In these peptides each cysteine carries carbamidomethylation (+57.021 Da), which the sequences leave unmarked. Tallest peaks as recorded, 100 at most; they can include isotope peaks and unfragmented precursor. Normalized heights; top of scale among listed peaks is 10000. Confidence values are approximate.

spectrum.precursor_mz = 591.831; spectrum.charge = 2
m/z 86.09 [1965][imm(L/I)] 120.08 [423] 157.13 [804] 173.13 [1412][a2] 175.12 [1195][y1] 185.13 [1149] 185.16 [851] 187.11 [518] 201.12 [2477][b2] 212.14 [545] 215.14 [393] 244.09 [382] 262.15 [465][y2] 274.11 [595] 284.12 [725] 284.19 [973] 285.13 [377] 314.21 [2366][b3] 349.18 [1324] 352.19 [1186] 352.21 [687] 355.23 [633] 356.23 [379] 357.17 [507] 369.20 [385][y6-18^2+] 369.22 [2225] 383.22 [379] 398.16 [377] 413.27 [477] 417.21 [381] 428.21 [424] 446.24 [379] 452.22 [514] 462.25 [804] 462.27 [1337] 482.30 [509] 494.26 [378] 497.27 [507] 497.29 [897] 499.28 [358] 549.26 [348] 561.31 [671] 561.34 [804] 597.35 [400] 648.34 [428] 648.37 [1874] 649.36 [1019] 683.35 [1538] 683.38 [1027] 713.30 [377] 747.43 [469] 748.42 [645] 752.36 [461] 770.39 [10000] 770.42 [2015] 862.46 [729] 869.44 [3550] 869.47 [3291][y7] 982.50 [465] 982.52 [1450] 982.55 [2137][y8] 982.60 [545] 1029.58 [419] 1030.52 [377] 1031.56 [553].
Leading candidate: LSLNLDHKSR [90%]
Modifications: none | Chemical formula: C50H87N17O16 | Share of listed intensity explained: 23% | Bonds covered: 4 of 9 | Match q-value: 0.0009 | Source protein: Multifunctional procollagen lysine hydroxylase and glycosyltransferase LH3 (PLOD3, O60568) | Species: Homo sapiens | Residues whose order the peaks leave open: L1-S2, N4-K8

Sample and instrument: In terms of species, the sample is from Homo sapiens. The protease used was trypsin. The peptides were measured on TripleTOF 5600.